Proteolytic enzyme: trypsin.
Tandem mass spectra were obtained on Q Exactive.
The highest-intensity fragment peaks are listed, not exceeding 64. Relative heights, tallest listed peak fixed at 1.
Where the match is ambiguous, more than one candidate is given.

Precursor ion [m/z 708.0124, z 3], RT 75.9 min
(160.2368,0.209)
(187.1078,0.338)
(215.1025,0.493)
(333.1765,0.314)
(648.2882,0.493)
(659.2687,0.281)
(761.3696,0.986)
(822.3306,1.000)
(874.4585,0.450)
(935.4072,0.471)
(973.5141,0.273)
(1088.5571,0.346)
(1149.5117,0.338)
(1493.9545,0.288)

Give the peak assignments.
[(333.1765, "y3+"), (648.2882, "y6+"), (761.3696, "y7+"), (874.4585, "y8+"), (973.5141, "y9+"), (1088.5571, "y10+"), (659.2687, "b6+"), (822.3306, "b7+"), (935.4072, "b8+"), (1149.5117, "b10+"), (187.1078, "VD-CO internal"), (215.1025, "VD internal")]

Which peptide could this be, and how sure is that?
KDEDGNYLVDVILDEAAN[Deamidated]K
Match confidence: probable, 95%

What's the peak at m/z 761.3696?
The peak at m/z 761.3696 is y7+: the last 7 residues (LDEAANK), charge 1+.

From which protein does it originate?
6-phosphogluconate dehydrogenase, decarboxylating (gnd, P00350), residues 242 to 260.

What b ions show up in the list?
b6, b7, b8 and b10.